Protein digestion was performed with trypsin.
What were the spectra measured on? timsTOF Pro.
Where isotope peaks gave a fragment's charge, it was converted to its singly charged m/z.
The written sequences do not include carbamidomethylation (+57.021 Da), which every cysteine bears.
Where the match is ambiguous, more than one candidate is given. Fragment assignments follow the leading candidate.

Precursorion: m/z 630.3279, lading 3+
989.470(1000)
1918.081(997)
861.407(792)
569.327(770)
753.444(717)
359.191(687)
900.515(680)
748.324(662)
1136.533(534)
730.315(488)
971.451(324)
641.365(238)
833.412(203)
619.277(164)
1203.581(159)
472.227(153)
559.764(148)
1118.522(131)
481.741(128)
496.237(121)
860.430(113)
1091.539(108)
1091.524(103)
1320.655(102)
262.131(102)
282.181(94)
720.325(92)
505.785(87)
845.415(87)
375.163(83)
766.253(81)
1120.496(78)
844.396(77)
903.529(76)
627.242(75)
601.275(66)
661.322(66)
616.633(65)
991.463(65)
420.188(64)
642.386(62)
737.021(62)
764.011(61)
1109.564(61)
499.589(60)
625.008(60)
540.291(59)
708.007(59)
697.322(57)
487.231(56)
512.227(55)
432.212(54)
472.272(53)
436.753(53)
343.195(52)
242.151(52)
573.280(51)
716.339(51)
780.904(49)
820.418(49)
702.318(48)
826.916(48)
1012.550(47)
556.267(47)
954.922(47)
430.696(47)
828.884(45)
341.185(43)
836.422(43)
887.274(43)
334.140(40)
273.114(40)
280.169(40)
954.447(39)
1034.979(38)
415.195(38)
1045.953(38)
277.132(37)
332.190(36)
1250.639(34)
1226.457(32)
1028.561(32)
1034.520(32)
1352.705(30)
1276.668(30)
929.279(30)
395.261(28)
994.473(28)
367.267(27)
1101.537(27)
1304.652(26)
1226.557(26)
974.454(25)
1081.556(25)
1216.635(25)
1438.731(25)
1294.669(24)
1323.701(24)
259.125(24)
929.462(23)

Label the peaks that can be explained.
- y3, 359.191
- y4, 472.272
- y5, 569.327
- y7, 753.444
- y8, 900.515
- y9, 1028.561
- b3, 334.140
- b5, 619.277
- b6, 748.324
- b7, 861.407
- b8, 989.470
- b9, 1136.533
- b11, 1320.655
- y3-H2O, 341.185
- y9-H2O++, 505.785
- b4-H2O, 472.227
- b5-H2O, 601.275
- b6-H2O, 730.315
- b8-H2O, 971.451
- b9-H2O, 1118.522
- b9-H2O++, 559.764
- a6, 720.325
- a7, 833.412
- IQ internal, 242.151
- IAP internal, 282.181
- IAPI internal, 395.261
- REE internal, 415.195

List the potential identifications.
EGFREEIQFIAPIPDK
Conf.: very high

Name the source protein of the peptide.
Synemin (Synm, Q70IV5), residues 1269 to 1284.